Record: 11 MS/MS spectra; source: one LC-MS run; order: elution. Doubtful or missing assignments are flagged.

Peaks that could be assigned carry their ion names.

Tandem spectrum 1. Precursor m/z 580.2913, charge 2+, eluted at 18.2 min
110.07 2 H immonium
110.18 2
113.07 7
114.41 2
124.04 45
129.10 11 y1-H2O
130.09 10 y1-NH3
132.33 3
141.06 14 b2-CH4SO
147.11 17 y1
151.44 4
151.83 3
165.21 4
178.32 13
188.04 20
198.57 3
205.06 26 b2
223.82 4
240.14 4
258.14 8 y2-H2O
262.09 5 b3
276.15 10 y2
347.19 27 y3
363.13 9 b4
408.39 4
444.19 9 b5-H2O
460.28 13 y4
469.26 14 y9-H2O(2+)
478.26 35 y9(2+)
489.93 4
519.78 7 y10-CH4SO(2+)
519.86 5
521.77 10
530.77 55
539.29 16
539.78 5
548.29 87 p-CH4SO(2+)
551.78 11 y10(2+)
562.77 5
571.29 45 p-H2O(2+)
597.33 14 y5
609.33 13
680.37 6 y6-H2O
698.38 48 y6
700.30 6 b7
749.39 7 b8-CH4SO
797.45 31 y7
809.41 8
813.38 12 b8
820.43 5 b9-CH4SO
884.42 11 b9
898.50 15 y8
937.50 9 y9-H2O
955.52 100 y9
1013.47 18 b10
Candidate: GM[+15.9949]GTVTHIAEK
Confidence: firm
Precursor error: -1.9 ppm; Order taken from the database: none

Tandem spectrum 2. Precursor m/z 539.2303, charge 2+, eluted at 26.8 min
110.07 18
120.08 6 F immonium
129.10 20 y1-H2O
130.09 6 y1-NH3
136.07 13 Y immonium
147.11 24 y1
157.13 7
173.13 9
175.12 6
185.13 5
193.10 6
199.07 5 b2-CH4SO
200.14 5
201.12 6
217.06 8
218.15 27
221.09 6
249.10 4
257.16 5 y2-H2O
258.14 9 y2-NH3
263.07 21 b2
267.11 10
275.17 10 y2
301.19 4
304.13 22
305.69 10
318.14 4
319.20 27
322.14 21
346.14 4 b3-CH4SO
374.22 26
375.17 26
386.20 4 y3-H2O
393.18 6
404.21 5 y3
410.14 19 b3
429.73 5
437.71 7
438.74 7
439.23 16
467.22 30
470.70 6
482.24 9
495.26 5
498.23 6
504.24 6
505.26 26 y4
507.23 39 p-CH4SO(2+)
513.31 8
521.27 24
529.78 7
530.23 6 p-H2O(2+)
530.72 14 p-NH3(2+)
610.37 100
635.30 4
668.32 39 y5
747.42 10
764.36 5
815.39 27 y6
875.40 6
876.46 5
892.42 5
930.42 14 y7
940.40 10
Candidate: M[+15.9949]DFYTEQK
Confidence: firm
Precursor error: -2.2 ppm; Order taken from the database: none

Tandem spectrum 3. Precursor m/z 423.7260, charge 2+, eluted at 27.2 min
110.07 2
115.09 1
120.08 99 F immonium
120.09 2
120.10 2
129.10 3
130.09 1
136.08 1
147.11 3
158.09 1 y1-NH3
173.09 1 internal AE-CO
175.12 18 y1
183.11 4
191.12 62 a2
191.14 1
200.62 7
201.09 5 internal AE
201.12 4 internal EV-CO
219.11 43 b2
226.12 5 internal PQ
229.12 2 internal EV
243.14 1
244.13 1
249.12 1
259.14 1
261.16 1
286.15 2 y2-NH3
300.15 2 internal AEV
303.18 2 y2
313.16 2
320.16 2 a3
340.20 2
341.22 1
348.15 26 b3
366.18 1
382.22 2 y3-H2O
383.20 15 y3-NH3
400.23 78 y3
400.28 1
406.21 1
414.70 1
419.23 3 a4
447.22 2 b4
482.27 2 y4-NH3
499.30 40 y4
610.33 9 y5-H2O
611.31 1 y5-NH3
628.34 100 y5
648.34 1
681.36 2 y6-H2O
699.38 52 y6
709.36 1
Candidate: FAEVPQR
Confidence: firm
Precursor error: -2.5 ppm; Order taken from the database: none

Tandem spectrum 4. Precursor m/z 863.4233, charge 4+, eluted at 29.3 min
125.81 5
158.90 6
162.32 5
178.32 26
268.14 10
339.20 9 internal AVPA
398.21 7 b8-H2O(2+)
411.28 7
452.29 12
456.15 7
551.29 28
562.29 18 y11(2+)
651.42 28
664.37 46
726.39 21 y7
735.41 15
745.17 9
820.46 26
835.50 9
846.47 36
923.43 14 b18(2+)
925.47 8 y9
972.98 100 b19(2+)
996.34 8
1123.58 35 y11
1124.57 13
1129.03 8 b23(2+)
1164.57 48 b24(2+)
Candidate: SAPHPVHSTAQPSHPENAVPASGAPTAQPGQEAPK
Confidence: tentative

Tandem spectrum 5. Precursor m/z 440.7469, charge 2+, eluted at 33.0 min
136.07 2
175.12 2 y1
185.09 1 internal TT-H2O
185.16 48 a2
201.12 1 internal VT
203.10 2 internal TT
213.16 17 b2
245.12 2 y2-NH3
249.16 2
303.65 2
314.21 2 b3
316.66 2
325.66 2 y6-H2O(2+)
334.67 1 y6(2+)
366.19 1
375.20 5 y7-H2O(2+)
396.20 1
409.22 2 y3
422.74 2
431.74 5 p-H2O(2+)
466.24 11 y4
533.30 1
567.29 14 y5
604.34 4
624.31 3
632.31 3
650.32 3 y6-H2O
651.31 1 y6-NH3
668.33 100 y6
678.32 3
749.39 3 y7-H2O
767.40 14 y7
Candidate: IVTTGFSR
Confidence: firm
Precursor error: -2.5 ppm; Order taken from the database: F6-S7

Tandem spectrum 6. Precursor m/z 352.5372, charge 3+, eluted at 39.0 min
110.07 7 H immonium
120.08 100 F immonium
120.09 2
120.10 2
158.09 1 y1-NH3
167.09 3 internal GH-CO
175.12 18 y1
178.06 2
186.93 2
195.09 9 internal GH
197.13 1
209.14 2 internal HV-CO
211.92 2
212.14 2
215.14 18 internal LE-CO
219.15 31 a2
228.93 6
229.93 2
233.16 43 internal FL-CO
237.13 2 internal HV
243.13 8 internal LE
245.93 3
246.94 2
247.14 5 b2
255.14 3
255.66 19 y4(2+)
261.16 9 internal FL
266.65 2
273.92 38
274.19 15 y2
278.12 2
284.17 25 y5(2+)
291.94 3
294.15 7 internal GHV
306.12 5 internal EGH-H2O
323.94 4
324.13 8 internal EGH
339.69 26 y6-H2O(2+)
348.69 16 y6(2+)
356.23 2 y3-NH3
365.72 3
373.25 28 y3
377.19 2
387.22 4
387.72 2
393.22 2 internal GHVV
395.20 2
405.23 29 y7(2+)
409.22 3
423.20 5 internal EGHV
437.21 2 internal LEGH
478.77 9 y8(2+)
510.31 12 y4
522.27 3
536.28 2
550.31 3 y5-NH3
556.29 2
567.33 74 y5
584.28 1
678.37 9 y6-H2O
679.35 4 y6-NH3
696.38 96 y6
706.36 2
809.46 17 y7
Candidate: VFLEGHVVR
Confidence: firm
Precursor error: -2.5 ppm; Order taken from the database: none

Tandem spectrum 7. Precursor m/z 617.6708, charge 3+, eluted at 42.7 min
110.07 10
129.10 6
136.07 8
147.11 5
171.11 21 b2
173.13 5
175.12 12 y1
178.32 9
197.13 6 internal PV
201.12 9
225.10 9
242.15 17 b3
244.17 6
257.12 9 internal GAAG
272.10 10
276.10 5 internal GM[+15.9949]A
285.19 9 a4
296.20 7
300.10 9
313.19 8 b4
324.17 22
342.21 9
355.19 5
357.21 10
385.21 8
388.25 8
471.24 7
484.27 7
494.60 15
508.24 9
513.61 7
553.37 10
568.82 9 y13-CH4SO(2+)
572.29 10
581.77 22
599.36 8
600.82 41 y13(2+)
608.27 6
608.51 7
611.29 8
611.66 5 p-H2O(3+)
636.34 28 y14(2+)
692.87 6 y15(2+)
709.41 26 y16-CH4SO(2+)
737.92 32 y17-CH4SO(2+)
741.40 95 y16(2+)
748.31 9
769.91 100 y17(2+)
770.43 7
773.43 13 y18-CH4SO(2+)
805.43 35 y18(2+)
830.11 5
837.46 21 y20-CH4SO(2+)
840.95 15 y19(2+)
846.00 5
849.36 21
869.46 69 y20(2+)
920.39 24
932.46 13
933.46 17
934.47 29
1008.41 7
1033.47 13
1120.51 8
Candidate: IGAAGPLAGGGVRPVGGM[+15.9949]AAR
Confidence: good
Precursor error: -2.1 ppm; Order taken from the database: G9-A20

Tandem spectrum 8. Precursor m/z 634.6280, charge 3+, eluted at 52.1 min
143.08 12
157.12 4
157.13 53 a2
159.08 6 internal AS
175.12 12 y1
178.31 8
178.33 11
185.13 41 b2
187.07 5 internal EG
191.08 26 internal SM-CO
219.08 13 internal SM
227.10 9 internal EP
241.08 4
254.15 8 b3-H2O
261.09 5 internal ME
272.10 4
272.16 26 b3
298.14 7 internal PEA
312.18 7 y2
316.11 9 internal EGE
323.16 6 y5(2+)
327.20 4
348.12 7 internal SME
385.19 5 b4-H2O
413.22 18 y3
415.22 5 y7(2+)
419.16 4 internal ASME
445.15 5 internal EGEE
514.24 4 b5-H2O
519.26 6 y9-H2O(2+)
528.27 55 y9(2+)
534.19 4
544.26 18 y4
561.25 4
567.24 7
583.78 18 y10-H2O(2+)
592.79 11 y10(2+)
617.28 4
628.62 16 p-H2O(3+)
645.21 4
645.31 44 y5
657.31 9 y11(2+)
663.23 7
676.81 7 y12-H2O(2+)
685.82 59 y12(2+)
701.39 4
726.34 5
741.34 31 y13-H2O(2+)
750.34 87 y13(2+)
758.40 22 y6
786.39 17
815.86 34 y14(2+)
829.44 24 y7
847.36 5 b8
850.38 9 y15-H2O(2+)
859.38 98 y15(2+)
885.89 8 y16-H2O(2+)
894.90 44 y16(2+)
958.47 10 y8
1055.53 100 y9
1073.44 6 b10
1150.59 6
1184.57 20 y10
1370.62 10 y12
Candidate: LASMEGEEPEALTMTHR
Confidence: firm
Precursor error: -2.0 ppm; Order taken from the database: none

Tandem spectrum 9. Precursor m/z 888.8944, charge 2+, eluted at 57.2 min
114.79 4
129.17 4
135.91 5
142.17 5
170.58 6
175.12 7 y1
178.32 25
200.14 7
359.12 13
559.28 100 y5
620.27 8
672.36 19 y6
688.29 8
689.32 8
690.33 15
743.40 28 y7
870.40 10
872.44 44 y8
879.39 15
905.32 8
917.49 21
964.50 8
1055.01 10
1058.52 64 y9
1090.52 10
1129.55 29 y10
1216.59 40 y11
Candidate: AMDDQSAWEALPASER
Confidence: firm
Precursor error: -2.4 ppm; Protein match: RING-type E3 ubiquitin transferase (FGENESH: predicted gene_14.171, A0A0K3CQK8); Order taken from the database: A1-Q5, P12-E15

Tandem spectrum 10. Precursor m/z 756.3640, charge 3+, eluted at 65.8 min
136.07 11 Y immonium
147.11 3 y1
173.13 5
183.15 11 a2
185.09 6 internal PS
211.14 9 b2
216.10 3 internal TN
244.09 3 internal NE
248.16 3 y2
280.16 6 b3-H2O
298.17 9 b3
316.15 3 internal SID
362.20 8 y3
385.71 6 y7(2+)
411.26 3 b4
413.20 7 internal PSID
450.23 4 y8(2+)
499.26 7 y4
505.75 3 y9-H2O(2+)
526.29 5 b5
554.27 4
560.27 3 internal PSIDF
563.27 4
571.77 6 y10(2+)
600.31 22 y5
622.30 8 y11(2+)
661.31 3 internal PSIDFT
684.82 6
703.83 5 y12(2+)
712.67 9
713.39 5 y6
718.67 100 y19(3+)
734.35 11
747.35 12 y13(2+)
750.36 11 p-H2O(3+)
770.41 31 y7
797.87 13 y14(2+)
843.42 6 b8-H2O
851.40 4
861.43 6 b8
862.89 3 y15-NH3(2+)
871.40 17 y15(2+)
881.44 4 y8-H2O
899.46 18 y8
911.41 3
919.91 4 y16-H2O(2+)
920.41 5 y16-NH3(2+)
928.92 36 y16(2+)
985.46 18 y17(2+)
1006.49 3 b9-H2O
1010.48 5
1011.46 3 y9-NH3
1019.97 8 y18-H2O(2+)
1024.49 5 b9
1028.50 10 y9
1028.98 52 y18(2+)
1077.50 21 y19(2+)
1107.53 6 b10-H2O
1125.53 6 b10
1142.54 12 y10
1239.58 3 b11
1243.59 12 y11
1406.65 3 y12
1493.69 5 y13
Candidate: LPSIDFTSYTNEEGITHNTK
Confidence: firm
Precursor error: -2.3 ppm; Order taken from the database: none

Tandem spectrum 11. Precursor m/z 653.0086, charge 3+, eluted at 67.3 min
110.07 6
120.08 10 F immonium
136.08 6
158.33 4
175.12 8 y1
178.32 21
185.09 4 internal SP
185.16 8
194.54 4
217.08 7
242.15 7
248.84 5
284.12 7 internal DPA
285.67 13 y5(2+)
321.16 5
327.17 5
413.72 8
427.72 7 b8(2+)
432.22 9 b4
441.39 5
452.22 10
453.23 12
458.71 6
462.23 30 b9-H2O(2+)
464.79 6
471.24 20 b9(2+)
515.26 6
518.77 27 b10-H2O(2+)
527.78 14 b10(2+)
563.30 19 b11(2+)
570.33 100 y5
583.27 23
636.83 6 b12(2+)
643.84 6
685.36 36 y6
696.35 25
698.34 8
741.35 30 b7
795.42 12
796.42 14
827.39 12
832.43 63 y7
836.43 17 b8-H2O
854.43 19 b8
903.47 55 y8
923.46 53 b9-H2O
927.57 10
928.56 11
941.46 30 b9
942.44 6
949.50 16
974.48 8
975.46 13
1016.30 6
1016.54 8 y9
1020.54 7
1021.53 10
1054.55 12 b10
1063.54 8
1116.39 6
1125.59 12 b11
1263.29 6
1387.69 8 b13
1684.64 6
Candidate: SRTSPPDLSLAFDPAQVR
Confidence: firm
Precursor error: -1.3 ppm; Order taken from the database: S1-S4, P5-D7, P14-V17

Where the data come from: Species in the dataset: Yarrowia lipolytica and Rhodotorula toruloides. Conditions of this sample: strain: IFO0880; material: cells; method: label-free data-dependent acquisition, Orbitrap Fusion Lumos. Proteolysis: trypsin. The technique used to fragment the peptides was HCD.